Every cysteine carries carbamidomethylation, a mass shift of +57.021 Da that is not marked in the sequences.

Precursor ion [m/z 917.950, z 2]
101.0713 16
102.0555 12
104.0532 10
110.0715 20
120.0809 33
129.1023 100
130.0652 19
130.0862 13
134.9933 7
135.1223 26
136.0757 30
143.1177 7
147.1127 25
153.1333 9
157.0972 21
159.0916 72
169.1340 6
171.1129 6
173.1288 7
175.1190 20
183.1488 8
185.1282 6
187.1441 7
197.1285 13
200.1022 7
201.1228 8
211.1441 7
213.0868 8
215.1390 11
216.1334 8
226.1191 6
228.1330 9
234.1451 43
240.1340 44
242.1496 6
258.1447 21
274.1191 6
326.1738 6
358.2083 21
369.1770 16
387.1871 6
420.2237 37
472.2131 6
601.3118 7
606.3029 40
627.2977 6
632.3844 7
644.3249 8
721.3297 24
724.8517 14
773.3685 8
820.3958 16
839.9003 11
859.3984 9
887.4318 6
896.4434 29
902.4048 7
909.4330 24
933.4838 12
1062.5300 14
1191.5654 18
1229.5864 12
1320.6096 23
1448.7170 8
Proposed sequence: (carb)-LTEKEEEIVDWWSK
Chance of being right: 0.99
PTMs: carbamylation on the N-terminus
Formula: C83H123N19O28
Theoretical neutral mass: 1833.8785 Da
Cleavages seen: 13 of 13
From protein: Myoferlin (MYOF, Q9NZM1)
Location: 1443-1456
Measured neutral mass: 1833.885 Da
Matched peaks: 102.0555 [imm E] | 129.1023 [a1] | 130.0862 [y1-NH3] | 147.1127 [y1] | 157.0972 [b1] | 159.0916 [imm W] | 216.1334 [y2-H2O] | 234.1451 [y2] | 240.1340 [b2-H2O] | 258.1447 [b2] | 274.1191 [internal-WS] | 369.1770 [b3-H2O] | 387.1871 [b3] | 420.2237 [y3] | 606.3029 [y4] | 627.2977 [b5-NH3] | 644.3249 [b5] | 721.3297 [y5] | 724.8517 [y11++] | 773.3685 [b6] | 820.3958 [y6] | 839.9003 [y13++] | 902.4048 [b7] | 909.4330 [prec-NH3++] | 933.4838 [y7] | 1062.5300 [y8] | 1191.5654 [y9] | 1229.5864 [b10] | 1320.6096 [y10] | 1448.7170 [y11]

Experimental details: Organism(s): Homo sapiens. Q-Exactive Plus LC-MS/MS proteomics of cell lysate; S1-S4 are fractions or sample sets, with 'Neg' and 'Pos' probably denoting set labels. Peptides were produced with trypsin as the protease. Precursor fragmentation: HCD.